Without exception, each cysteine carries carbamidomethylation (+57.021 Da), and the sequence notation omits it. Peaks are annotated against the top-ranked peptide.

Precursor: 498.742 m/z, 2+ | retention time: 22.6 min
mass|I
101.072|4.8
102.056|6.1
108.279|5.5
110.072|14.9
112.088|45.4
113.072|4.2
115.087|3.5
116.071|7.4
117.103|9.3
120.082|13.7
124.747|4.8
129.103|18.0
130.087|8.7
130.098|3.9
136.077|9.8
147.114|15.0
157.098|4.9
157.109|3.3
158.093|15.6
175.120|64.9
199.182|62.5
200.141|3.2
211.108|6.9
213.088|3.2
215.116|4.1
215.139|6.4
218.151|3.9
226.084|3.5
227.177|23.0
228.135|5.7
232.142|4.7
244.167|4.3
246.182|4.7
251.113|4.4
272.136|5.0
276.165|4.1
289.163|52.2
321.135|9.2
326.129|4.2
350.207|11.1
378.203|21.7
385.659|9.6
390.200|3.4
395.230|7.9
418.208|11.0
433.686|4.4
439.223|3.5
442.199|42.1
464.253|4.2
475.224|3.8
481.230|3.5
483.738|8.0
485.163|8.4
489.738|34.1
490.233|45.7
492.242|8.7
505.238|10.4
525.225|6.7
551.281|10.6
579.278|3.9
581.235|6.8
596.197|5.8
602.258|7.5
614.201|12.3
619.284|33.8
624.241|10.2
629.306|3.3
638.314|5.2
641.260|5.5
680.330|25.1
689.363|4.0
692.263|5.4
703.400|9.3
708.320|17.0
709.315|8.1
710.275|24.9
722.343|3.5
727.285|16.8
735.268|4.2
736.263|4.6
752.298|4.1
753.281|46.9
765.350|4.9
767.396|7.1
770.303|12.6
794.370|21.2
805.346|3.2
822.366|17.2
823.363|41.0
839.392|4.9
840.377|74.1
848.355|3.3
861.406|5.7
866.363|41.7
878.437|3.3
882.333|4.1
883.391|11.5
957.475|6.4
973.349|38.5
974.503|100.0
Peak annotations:
- 112.088: imm. R-NH3
- 136.077: imm. Y
- 157.109: y1-H2O
- 158.093: y1-NH3
- 175.120: y1
- 215.116: y2-NH3
- 232.142: y2
- 272.136: y3-NH3
- 289.163: y3
- 378.203: internal YTI
- 464.253: a4
- 475.224: b4-NH3
- 489.738: precursor-H2O(2+)
- 490.233: precursor-NH3(2+)
- 492.242: b4
- 505.238: y5
- 680.330: a6
- 708.320: b6
- 765.350: b7
- 794.370: a8
- 805.346: b8-NH3
- 822.366: b8
Sequences that fit:
1. NYTIDTGGR - moderate
Measured neutral mass: 995.469 Da

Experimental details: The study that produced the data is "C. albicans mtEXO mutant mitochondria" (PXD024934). The biological source of the sample is Candida albicans. Sample details: material: isolated mitochondria; extract: FASP trypsin digest. The digest was prepared with trypsin. The peptide ions were fragmented by HCD; the mass spectrometer was LTQ Orbitrap Elite.